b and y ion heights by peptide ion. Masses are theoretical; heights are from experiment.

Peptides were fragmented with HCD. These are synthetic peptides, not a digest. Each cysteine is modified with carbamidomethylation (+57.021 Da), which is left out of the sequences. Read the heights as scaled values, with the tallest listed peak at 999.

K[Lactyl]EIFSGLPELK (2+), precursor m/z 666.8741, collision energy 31
147.113 923 y1
260.197 736 y2
300.192 19 y5^2+
330.166 999 b2
389.239 59 y3
443.250 569 b3
486.292 805 y4
590.318 17 b4
599.376 37 y5
656.398 166 y6
743.430 376 y7
847.456 56 b7
890.498 469 y8
1003.582 328 y9
1132.625 82 y10

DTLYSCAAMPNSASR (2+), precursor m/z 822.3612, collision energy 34
175.119 246 y1
217.082 225 b2
262.151 63 y2
330.166 175 b3
333.188 63 y3
631.316 999 y6
762.356 396 y7
811.329 51 b7
833.393 577 y8
904.431 395 y9
1064.461 385 y10
1151.493 840 y11
1314.557 220 y12

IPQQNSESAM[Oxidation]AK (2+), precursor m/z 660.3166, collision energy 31
147.113 237 y1
211.144 102 b2
218.150 138 y2
339.203 45 b3
365.185 73 y3
427.190 6 y8^2+
436.222 26 y4
523.254 210 y5
555.248 30 y10^2+
581.304 18 b5
603.775 999 y11^2+
652.297 29 y6
668.336 12 b6
739.329 68 y7
797.379 23 b7
853.372 173 y8
955.448 39 b9
981.431 149 y9
1102.483 19 b10
1109.489 133 y10

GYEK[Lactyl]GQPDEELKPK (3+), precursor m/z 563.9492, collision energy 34
147.113 424 y1
221.092 390 b2
244.166 818 y2
350.135 74 b3
372.261 257 y3
478.258 586 y8^2+
485.345 129 y4
550.251 111 b4
607.272 75 b5
614.387 167 y5
670.856 72 y11^2+
735.378 398 y12^2+
743.430 314 y6
858.457 263 y7
955.509 999 y8
1140.589 225 y10

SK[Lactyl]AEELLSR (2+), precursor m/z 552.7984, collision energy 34
175.119 149 y1
262.151 50 y2
288.155 230 b2
359.193 107 b3
375.235 51 y3
409.224 8 y7^2+
488.235 10 b4
488.319 103 y4
509.282 21 y8^2+
617.278 18 b5
617.362 143 y5
730.362 8 b6
746.404 305 y6
817.441 999 y7
1017.557 11 y8

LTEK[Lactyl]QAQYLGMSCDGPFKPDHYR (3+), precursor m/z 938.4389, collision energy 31
175.119 668 y1
215.139 524 b2
238.124 22 y3^2+
338.182 219 y2
344.182 122 b3
475.241 891 y3
544.298 500 b4
558.783 142 y9^2+
590.268 141 y4
672.356 29 b5
687.321 999 y5
739.828 46 y12^2+
743.393 101 b6
791.866 47 b13^2+
815.416 146 y6
962.484 48 y7
1034.515 126 b8
1059.537 82 y8
1116.558 470 y9
1320.099 111 b22^2+

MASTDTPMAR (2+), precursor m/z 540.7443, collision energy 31
175.119 502 y1
203.085 635 b2
246.156 54 y2
288.152 56 y5^2+
290.117 183 b3
377.197 42 y3
391.165 11 b4
396.189 30 y7^2+
439.705 54 y8^2+
474.249 472 y4
575.297 905 y5
607.239 6 b6
690.324 435 y6
791.372 312 y7
878.404 999 y8
906.370 9 b9
949.441 343 y9

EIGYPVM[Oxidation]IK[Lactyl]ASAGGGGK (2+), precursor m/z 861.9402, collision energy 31
147.113 999 y1
204.134 321 y2
243.134 443 b2
261.156 471 y3
300.155 908 b3
318.177 172 y4
375.199 843 y5
446.236 57 y6
459.256 131 y10^2+
463.219 112 b4
533.268 97 y7
560.271 68 b5
560.291 68 b9^2+
604.305 285 y8
630.834 789 y13^2+
639.326 89 b11^2+
712.366 23 y14^2+
804.421 233 y9
806.375 238 b7
917.505 496 y10
919.459 34 b8
1064.541 283 y11
1260.662 748 y13

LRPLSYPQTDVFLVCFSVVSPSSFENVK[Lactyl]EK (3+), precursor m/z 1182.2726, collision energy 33
147.113 140 y1
270.192 147 b2
476.271 459 y3
575.340 96 y4
586.309 310 b10^2+
618.809 107 y10^2+
635.843 300 b11^2+
689.383 249 y5
709.377 216 b12^2+
730.425 497 b6
765.919 194 b13^2+
815.454 135 b14^2+
955.536 116 b8
965.494 154 y7
1052.526 127 y8
1139.558 149 y9
1171.611 403 b10
1236.611 999 y10
1270.679 291 b11
1323.643 876 y11
1417.747 276 b12
1422.711 502 y12
1530.832 293 b13
1608.812 178 y14
1629.900 385 b14

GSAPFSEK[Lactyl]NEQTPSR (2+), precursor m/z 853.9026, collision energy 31
145.061 51 b2
175.119 535 y1
216.098 90 b3
262.151 229 y2
313.151 156 b4
359.204 999 y3
460.251 295 y4
560.251 16 b10^2+
588.310 236 y5
624.281 13 b11^2+
697.831 108 y11^2+
717.353 78 y6
723.331 41 b13^2+
746.357 877 y12^2+
781.876 80 y13^2+
831.396 239 y7
876.410 86 b8
1031.512 142 y8
1160.554 170 y9
1247.586 516 y10
1394.655 9 y11
1491.707 68 y12